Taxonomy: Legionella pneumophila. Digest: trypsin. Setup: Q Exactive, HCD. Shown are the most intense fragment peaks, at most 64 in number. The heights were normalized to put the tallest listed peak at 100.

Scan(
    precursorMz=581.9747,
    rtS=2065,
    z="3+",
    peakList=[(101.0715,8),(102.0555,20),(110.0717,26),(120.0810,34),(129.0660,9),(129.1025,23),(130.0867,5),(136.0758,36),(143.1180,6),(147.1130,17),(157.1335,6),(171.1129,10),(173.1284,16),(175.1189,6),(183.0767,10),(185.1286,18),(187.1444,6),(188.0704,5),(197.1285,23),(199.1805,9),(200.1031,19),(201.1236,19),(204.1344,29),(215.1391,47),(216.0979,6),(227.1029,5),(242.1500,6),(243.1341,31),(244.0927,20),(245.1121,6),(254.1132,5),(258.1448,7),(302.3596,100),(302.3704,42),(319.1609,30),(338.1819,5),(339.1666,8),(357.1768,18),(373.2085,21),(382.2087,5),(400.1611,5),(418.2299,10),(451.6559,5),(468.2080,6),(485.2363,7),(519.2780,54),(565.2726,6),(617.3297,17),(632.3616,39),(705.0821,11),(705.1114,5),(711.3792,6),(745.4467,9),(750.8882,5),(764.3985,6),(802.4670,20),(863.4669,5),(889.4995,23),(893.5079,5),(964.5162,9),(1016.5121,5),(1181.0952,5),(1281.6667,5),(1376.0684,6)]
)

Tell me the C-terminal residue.
Lysine, i.e. K.

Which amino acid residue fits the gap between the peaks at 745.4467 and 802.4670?
Here the gap is 57.0203, a match for glycine (G) with its residue mass of 57.0215.

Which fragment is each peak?
y1: 147.11
y2: 204.13
y3: 319.16
y4: 418.23
y5: 519.28
y6: 632.36
y7: 745.45
y8: 802.47
y9: 889.50
b2: 242.15
b4: 485.24
y1-H2O: 129.10
y1-NH3: 130.09
b3-H2O: 338.18
b3-NH3: 339.17
b4-NH3: 468.21
a1: 101.07
int(SGL): 258.14
int(INE): 357.18
Imm-E: 102.06

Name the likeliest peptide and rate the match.
QINELEQSGLITVDGK
Posterior probability: 0.99
Alternative assignments: none found

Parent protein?
DUF945 domain-containing protein (JBK99_07375, A0A4V4P5E0), residues 451 to 466; number of other genes with the same peptide: 6.

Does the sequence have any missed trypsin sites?
Zero.

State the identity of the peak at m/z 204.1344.
The ion at m/z 204.1344 is y2, corresponding to the last 2 residues (GK), charge 1+.